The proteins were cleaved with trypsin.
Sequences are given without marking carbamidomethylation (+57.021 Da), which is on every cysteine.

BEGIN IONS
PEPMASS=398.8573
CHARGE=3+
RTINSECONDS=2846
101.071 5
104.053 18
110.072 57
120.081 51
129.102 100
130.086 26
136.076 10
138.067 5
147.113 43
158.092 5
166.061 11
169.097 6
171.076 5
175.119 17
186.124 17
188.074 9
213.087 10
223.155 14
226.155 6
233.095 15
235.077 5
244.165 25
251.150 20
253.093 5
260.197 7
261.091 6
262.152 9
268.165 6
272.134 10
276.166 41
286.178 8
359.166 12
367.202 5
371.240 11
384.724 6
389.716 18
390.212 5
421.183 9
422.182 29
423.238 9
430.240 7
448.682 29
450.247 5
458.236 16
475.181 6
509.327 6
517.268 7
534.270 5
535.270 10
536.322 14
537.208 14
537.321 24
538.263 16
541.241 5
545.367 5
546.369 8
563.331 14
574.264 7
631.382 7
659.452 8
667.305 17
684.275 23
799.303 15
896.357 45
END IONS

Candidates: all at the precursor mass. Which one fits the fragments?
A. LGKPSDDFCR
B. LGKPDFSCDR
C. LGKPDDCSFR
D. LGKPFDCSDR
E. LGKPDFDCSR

Which one? E, LGKPDFDCSR.

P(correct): 99%
Peak labels: 120.081 is imm. F | 158.092 is y1-17 | 175.119 is y1 | 262.152 is y2 | 422.182 is y3 | 448.682 is y7^2 | 475.181 is int. PDFD | 537.208 is y4 | 541.241 is y9^2 | 684.275 is y5 | 799.303 is y6 | 896.357 is y7